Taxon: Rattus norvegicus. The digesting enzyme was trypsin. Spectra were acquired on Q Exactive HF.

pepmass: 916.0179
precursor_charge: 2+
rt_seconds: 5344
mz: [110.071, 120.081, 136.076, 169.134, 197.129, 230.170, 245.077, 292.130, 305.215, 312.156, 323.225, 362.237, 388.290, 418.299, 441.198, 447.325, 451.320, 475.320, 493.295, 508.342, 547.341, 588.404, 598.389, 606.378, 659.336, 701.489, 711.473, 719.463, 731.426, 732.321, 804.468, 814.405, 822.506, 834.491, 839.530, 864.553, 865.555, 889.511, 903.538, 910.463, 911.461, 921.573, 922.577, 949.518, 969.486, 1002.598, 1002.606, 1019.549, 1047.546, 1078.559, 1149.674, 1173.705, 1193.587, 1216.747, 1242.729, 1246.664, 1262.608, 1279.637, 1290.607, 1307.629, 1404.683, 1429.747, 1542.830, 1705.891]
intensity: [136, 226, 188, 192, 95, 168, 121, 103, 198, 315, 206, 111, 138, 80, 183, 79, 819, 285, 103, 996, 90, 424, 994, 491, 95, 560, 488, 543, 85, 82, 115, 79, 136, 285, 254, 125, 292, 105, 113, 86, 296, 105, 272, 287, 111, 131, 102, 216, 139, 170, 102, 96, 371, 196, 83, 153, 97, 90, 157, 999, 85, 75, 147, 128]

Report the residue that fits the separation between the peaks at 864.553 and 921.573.
The residue mass of glycine (G) is 57.021, which matches the gap of 57.020.

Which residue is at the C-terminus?
Residue: lysine (K).

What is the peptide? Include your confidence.
(+304.21)-GILLYGPPGC(+47.98)GK(+304.21)
Conf.: fairly confident

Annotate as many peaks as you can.
451.320,y1
508.342,y2
659.336,y3
910.463,y6
362.237,b1
475.320,b2
588.404,b3
701.489,b4
864.553,b5
921.573,b6
447.325,a2
136.076,immonium Y
305.215,cleaved tag

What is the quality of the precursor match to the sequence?
The theoretical m/z is 916.0176, which gives an error of +0.3 ppm.

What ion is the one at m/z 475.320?
It is b2 at m/z 475.320: the first 2 residues (GI), charge 1+.

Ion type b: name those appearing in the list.
b1, b2, b3, b4, b5 and b6.